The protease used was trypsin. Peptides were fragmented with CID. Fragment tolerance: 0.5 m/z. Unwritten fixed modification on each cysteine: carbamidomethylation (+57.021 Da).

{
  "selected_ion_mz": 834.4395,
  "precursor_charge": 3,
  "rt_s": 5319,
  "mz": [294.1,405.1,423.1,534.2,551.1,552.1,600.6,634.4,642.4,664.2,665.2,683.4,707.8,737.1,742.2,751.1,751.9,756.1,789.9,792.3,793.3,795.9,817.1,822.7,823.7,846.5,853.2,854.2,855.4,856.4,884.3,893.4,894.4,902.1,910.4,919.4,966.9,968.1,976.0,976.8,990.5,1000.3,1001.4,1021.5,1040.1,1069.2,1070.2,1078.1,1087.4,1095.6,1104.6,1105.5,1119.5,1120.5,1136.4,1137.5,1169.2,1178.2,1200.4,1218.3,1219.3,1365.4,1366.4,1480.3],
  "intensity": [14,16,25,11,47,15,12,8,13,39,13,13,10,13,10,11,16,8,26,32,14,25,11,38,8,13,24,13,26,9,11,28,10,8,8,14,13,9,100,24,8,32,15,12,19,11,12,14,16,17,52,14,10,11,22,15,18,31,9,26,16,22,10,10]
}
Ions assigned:
y10++ or y5-H2O: 642.4
b6: 664.2
b6 M+1: 665.2
b13++: 683.4
b8: 792.3
b8 M+1: 793.3
b15++: 822.7
y14-H2O++: 846.5
y14++: 855.4
y15++: 884.3
y16++: 919.4
y8: 1021.5
y19++: 1087.4
y9: 1136.4
y9 M+1: 1137.5
b21-H2O++: 1169.2
b21++: 1178.2
Candidate peptides:
  VTKM[Oxidation]TSAGEIIAFDYTPLITWK [90%]
Modifications: oxidation on M4 | Molecular formula: C116H181N25O34S | Precursor error: +1.7 ppm | Intensity explained: 29% | Bonds covered: 8 of 21 | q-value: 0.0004 | Observed mass: 2500.297 Da